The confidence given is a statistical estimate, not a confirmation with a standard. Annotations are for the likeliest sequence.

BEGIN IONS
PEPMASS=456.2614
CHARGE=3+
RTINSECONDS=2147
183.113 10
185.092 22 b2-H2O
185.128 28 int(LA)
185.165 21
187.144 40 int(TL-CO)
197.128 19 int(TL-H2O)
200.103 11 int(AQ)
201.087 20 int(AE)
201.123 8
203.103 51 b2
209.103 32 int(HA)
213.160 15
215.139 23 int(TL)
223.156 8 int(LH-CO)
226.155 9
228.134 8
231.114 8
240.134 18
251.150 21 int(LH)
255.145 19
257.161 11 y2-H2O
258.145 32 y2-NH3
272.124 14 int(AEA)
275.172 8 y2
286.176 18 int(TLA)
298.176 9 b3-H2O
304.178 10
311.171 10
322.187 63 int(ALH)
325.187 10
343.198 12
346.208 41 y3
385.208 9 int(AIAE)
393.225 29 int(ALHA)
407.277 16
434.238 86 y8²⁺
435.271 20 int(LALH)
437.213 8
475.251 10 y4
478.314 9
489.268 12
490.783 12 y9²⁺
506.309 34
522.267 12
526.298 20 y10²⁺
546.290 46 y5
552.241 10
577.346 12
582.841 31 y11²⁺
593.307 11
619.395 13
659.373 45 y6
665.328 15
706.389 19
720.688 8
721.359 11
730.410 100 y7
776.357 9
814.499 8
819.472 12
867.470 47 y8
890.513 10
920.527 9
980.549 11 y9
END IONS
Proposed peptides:
  TTLALHAIAEAQK (confident)
Mods: none
Theoretical neutral mass: 1365.7616 Da
Error: +0.6 ppm
Matched intensity: 70%
Source protein: Protein RecA (recA, O52393)
Position in protein: 86-98
Organism: Chlorobaculum tepidum
Precursor neutral mass: 1365.762 Da
Order not fixed by the main ion series: Q12-K13

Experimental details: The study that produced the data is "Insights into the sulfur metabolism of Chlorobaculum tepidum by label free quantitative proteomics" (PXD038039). Taxonomy: Chlorobaculum tepidum TLS. Experimental condition: material: extracellular sulfur globules; time: 20 hours post incubation. Proteins were proteolysed with trypsin. Peptide fragmentation: HCD.